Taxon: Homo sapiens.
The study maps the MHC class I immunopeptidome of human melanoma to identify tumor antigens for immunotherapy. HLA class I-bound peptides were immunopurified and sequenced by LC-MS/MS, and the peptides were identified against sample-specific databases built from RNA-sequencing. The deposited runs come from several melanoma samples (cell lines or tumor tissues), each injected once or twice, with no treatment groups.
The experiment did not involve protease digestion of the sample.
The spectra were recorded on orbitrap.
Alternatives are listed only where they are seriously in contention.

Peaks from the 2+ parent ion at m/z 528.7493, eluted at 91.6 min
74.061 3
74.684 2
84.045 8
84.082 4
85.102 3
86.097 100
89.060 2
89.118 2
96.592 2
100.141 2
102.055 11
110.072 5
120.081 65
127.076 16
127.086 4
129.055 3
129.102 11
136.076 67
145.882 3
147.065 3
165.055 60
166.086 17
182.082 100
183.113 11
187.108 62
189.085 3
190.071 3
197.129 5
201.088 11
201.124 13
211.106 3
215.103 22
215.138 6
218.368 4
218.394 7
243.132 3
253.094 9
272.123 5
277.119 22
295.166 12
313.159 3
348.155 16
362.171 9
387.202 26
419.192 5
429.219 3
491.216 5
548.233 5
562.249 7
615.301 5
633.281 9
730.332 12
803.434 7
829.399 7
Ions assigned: 182.082 (y1 +Y), 295.166 (y2 +L), 215.103 (b2 +DV), 362.171 (b3 +F), 491.216 (b4 +E), 562.249 (b5 +A), 187.108 (a2), 201.088 (int(EA)), 215.138 (int(EL-CO)), 243.132 (int(EL)), 272.123 (int(EAA)), 277.119 (int(FE)), 348.155 (int(FEA)), 419.192 (int(FEAA)), 84.045 (Imm-E-H2O), 86.097 (Imm-L/I), 102.055 (Imm-E), 120.081 (Imm-F), 136.076 (Imm-Y)
Assignment: DVFEAAELY (almost certain, 99%)
Formula: C49H69N9O17; Monoisotopic mass: 1055.4811 Da; Intensity explained: 66%; Cleavages seen: 6 of 8; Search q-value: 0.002; Protein: Iron-responsive element-binding protein 2 (IREB2, P48200); Position in protein: 826-834; Protein's organism: Homo sapiens